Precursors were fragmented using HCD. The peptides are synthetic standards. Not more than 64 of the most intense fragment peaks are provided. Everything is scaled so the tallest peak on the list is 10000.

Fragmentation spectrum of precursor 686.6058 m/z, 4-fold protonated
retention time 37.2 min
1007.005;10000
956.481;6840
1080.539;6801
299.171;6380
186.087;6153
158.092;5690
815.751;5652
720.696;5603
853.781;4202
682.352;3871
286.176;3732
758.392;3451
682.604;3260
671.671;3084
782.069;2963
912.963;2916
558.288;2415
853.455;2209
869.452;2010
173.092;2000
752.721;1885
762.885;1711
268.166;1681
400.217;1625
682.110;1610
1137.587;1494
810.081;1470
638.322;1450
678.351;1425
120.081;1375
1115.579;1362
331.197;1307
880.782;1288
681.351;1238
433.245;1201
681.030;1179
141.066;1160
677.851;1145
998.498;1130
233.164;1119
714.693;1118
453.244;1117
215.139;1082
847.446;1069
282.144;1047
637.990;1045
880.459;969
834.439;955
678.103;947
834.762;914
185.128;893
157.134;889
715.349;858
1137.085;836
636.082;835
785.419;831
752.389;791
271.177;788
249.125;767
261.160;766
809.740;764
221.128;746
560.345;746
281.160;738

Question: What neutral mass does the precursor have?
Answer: Neutral mass = 4 × (m/z − 1.00728) = 2742.394 Da.

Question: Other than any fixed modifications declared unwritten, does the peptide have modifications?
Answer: No.

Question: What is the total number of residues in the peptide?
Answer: It contains 26 residues.

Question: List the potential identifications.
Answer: NALTALFTSSGRPPSQPNTQDKTPSK
ID confidence: confident

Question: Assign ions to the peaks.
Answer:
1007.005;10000 [y19++]
956.481;6840 [y18++]
1080.539;6801 [y20++]
299.171;6380 [b3]
186.087;6153 [b2]
158.092;5690 [a2]
815.751;5652 [y23+++]
720.696;5603 [y20+++]
853.781;4202 [?]
682.352;3871 [precursor-NH3++++]
286.176;3732 [ALT internal]
758.392;3451 [y21+++]
682.604;3260 [precursor-NH3++++ 13C]
671.671;3084 [y19+++]
782.069;2963 [y22+++]
912.963;2916 [y17++]
558.288;2415 [y10++]
853.455;2209 [y24+++]
869.452;2010 [y16++]
173.092;2000 [TA internal]
752.721;1885 [?]
762.885;1711 [y14++]
268.166;1681 [ALT-H2O internal]
400.217;1625 [b4]
682.110;1610 [precursor-H2O++++]
1137.587;1494 [y21++ 13C]
810.081;1470 [?]
638.322;1450 [y18+++ 13C]
678.351;1425 [?]
120.081;1375 [Imm-F]
1115.579;1362 [y10]
331.197;1307 [y3]
880.782;1288 [?]
681.351;1238 [?]
433.245;1201 [TALF internal]
681.030;1179 [?]
141.066;1160 [?]
677.851;1145 [?]
998.498;1130 [y19-NH3++]
233.164;1119 [LF-CO internal]
714.693;1118 [?]
453.244;1117 [b5-H2O]
215.139;1082 [LT internal]
847.446;1069 [?]
282.144;1047 [b3-NH3]
637.990;1045 [y18+++]
880.459;969 [?]
834.439;955 [?]
678.103;947 [?]
834.762;914 [?]
185.128;893 [AL internal]
157.134;889 [AL-CO internal]
715.349;858 [?]
1137.085;836 [y21++]
636.082;835 [?]
785.419;831 [y7-H2O]
752.389;791 [?]
271.177;788 [a3]
249.125;767 [FT internal]
261.160;766 [LF internal]
809.740;764 [?]
221.128;746 [FT-CO internal]
560.345;746 [y5]
281.160;738 [b3-H2O]